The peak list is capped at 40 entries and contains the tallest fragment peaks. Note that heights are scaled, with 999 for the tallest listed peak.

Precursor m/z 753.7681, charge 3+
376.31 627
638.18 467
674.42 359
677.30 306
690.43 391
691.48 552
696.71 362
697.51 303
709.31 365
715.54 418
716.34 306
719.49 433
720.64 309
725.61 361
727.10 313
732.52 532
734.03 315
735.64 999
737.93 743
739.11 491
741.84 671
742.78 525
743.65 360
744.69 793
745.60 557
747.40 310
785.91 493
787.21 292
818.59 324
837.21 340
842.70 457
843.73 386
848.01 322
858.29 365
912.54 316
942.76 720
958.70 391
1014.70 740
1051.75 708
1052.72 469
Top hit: [TMT6plex]-VFPLLLC[Carbamidomethyl]ITLNGLC[Carbamidomethyl]ALGR, 0.60
Precursor neutral mass: 2258.282 Da
Marked peaks: 674.42: y12++, 785.91: b12++, 787.21: y14++, 842.70: b13++, 912.54: b6+, 1014.70: b16++

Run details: Material from Homo sapiens was analysed. The enzyme used for digestion was trypsin. How were the spectra acquired? On Orbitrap Fusion Lumos, using CID. Fragment masses are of low resolution, good to about 0.5 m/z.